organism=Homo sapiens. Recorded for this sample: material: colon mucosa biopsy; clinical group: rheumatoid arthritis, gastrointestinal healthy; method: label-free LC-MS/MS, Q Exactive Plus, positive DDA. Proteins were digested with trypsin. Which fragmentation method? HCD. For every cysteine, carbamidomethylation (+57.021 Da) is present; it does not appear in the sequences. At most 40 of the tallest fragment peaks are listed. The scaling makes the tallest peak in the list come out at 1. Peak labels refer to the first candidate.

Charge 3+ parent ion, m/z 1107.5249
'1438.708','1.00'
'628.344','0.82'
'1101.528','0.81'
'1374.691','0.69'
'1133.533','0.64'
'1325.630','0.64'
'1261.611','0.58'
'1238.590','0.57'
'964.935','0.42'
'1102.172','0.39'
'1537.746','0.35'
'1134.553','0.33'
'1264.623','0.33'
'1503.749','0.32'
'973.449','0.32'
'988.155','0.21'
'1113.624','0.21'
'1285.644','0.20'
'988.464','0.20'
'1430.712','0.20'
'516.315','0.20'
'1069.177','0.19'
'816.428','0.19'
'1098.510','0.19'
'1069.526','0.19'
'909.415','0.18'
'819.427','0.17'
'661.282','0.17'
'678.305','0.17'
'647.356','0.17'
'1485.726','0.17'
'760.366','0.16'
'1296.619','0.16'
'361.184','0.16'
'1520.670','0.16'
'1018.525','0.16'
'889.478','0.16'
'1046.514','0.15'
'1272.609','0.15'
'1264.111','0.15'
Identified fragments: 516.315 is y4, 647.356 is y5, 889.478 is y7, 1018.525 is y8, 1133.533 is y9, 1261.611 is y10, 1374.691 is y11, 909.415 is b16(2+), 973.449 is b17(2+), 1485.726 is y12-17, 964.935 is b17-17(2+), 1101.528 is p-17(3+)
Call: DAGDKDKEQELSEEDKQLQDELEMLVER as its M+1 isotope
Certainty: 90%
Calculated mass: 3318.5409 Da; Backbone bonds with an ion: 8 of 27; Protein's organism: Homo sapiens